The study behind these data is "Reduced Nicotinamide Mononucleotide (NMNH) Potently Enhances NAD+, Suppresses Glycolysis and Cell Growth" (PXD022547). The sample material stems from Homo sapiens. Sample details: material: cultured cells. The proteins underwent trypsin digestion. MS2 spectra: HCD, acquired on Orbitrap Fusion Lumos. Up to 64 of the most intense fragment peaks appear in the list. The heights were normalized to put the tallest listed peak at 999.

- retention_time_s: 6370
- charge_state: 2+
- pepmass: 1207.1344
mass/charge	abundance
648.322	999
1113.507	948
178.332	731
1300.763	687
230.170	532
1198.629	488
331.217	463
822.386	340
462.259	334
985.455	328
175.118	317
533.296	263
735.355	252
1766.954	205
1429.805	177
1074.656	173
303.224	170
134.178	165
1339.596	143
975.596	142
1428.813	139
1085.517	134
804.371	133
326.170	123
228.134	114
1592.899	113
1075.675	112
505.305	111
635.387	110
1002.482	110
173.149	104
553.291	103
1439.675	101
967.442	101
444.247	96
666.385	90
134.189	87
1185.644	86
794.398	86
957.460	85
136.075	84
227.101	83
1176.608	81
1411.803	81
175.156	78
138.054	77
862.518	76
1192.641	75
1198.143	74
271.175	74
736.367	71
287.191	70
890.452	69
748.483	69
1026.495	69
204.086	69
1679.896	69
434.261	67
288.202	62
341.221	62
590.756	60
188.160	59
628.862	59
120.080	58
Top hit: [+229.1629]-TMADSSYQPEVLNILSFLR
Posterior probability: 99%
Other possibilities: nothing close
Mods: a TMT 6/10/11-plex tag on the N-terminus
Formula: C105[13C]4H174N25[15N]O33S
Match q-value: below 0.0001
Protein: Fermitin family homolog 1 (FERMT1, Q9BQL6)
Species: Homo sapiens
Explained peaks:
- 120.08: imm F
- 136.08: imm Y
- 175.12: y1
- 227.10: internal PE
- 228.13: internal LN
- 230.17: tag ion
- 271.18: y2-NH3
- 288.20: y2
- 303.22: a1
- 326.17: internal PEV
- 331.22: b1
- 341.22: internal LNI
- 434.26: a2
- 444.25: b2-H2O
- 462.26: b2
- 505.31: a3
- 533.30: b3
- 635.39: y5
- 648.32: b4
- 666.39: internal PEVLNI
- 735.36: b5
- 804.37: b6-H2O
- 822.39: b6
- 862.52: y7
- 957.46: a7
- 967.44: b7-H2O
- 975.60: y8
- 985.46: b7
- 1074.66: y9
- 1085.52: a8
- 1113.51: b8
- 1198.14: precursor-H2O++
- 1198.63: precursor-NH3++
- 1300.76: y11
- 1339.60: b10
- 1411.80: y12-NH3
- 1428.81: y12
- 1429.81: y12 isotope